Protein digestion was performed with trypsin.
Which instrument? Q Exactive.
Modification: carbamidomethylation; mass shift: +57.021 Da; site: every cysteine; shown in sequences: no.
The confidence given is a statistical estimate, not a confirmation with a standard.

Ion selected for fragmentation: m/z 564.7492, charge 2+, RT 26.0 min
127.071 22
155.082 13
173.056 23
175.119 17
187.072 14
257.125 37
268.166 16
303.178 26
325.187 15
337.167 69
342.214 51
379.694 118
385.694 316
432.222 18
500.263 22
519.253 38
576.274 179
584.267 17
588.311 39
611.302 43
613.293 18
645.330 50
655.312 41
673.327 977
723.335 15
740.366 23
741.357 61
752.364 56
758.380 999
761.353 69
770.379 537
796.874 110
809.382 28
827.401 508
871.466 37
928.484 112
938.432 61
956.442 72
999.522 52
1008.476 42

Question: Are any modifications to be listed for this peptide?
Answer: Modifications to report: none.

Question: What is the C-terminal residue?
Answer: The residue is arginine (R).

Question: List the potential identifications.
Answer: GDEGPPGSEGAR
Estimated probability: 0.99

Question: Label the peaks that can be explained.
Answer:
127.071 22 unknown
155.082 13 internal GP
173.056 23 b2
175.119 17 y1
187.072 14 internal EG
257.125 37 unknown
268.166 16 unknown
303.178 26 y3
325.187 15 unknown
337.167 69 y7++
342.214 51 unknown
379.694 118 unknown
385.694 316 y8++
432.222 18 y4
500.263 22 unknown
519.253 38 y5
576.274 179 y6
584.267 17 unknown
588.311 39 unknown
611.302 43 unknown
613.293 18 unknown
645.330 50 unknown
655.312 41 y7-H2O
673.327 977 y7
723.335 15 unknown
740.366 23 unknown
741.357 61 unknown
752.364 56 y8-H2O
758.380 999 unknown
761.353 69 unknown
770.379 537 y8
796.874 110 unknown
809.382 28 unknown
827.401 508 y9
871.466 37 unknown
928.484 112 unknown
938.432 61 y10-H2O
956.442 72 y10
999.522 52 unknown
1008.476 42 unknown